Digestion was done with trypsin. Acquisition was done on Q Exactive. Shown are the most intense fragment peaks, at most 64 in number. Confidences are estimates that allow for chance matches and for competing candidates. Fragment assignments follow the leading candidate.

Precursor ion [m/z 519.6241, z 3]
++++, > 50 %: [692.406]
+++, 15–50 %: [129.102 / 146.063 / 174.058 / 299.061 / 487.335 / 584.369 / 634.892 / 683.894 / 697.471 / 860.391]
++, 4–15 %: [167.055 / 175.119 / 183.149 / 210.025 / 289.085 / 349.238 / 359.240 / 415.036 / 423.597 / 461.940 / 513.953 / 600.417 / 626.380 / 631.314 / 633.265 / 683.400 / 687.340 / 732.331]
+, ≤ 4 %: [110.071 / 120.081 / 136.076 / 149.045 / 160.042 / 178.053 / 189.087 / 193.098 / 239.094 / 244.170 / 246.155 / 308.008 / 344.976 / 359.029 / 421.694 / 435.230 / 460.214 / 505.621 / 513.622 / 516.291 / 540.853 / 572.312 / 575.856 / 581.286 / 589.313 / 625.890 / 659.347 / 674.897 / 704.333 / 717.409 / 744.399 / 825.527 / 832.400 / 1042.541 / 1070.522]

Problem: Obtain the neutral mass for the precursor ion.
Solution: First m/z − 1.00728, then × 3: 1555.850 Da.

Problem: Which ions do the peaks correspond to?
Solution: 175.119 y1, 246.155 y2, 359.240 y3, 487.335 y4, 244.170 y4²⁺, 600.417 y5, 697.471 y6, 349.238 y6²⁺, 825.527 y7, 540.853 y9²⁺, 584.369 y10²⁺, 634.892 y11²⁺, 423.597 y11³⁺, 692.406 y12²⁺, 461.940 y12³⁺, 174.058 b1, 289.085 b2, 633.265 b5, 732.331 b6, 860.391 b7, 1070.522 b9, 575.856 y10-NH3²⁺, 625.890 y11-H2O²⁺, 626.380 y11-NH3²⁺, 683.400 y12-H2O²⁺, 683.894 y12-NH3²⁺, 421.694 b7-H2O²⁺, 146.063 a1, 832.400 a7, 513.622 precursor-H2O³⁺, 513.953 precursor-NH3³⁺, 189.087 int. TS, 460.214 int. DTSR

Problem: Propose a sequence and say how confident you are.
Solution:
  (+42.01)-MDTSRVQPIKLAR (prob. 99%)